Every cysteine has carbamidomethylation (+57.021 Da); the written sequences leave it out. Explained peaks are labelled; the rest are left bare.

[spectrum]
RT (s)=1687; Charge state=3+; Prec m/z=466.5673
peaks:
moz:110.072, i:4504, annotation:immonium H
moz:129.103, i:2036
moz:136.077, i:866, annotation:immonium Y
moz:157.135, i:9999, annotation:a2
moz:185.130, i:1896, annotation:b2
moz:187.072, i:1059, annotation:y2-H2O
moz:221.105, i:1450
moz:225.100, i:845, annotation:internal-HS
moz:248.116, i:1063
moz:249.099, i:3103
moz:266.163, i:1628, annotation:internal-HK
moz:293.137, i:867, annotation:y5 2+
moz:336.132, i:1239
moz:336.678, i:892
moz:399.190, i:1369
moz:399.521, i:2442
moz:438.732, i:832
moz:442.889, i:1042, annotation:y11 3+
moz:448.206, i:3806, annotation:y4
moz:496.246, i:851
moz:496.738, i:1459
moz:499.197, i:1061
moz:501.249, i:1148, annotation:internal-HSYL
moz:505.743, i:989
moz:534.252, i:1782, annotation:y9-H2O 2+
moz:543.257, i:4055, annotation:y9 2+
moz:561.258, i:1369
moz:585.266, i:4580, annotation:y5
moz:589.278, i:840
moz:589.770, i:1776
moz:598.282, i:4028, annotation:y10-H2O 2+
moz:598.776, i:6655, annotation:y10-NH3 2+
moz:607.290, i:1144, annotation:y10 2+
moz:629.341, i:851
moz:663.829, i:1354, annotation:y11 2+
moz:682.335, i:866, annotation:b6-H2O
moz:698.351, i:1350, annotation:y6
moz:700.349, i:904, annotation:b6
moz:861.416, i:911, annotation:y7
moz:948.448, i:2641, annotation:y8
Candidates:
#1 ALQHSYLHKDEG (prob. 0.99)
Formula: C61H92N18O20 | Calculated monoisotopic mass: 1396.6735 Da | Intensity explained: 71% | From protein: Cyclin-dependent kinase 4 (CDK4, P11802) | Protein positions: 289-300 | Measured neutral mass: 1396.680 Da

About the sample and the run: Sample source (organism): Homo sapiens. The data were collected using HCD fragmentation.